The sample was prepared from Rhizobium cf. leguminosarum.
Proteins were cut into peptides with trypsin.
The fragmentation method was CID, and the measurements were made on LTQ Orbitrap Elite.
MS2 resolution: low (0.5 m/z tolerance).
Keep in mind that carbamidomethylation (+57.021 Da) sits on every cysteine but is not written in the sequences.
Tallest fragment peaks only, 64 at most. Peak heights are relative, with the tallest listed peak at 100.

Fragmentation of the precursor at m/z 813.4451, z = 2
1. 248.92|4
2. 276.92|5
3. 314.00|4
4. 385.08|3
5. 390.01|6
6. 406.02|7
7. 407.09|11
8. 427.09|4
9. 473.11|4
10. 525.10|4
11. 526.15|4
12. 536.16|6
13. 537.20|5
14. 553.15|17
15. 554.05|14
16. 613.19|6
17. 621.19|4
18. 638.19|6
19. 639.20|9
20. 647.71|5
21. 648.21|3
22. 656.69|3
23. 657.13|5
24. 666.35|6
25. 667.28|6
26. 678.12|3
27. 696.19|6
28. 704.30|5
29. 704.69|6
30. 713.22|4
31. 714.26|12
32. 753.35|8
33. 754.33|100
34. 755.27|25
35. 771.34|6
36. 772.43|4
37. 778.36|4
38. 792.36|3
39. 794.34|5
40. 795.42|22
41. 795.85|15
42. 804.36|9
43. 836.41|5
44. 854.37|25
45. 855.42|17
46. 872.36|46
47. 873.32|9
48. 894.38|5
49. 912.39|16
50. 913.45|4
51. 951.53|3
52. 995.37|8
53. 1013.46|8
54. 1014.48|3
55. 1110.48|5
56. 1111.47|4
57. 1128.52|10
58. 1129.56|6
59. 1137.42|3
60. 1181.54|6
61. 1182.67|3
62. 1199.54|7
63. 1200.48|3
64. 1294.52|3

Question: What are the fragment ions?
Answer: y5 (473.11), y8 +PPS (754.33), y9 +T (855.42), y10 +G (912.39), y11 +T (1013.46), y12 +D (1128.52), y13 +A (1199.54), b3 +TVI (314.00), b4 +I (427.09), b6 +AD (613.19), b7 +T (714.26), b8 +G (771.34), b9 +T (872.36), y7-18 (639.20), y10-18 (894.38), y11-18 (995.37), y12-18 (1110.48), y13-18 (1181.54), y14-18 (1294.52), b8-18 (753.35), b9-18 (854.37), b10-18 (951.53), p-18^2 (804.36), y8 13C (755.27), b9 13C (873.32), y10 13C (913.45), y11 13C (1014.48), y12 13C (1129.56), y13-18 13C (1182.67), y13 13C (1200.48)

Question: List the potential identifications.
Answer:
* TVIIADTGTPPSGGALR (confident)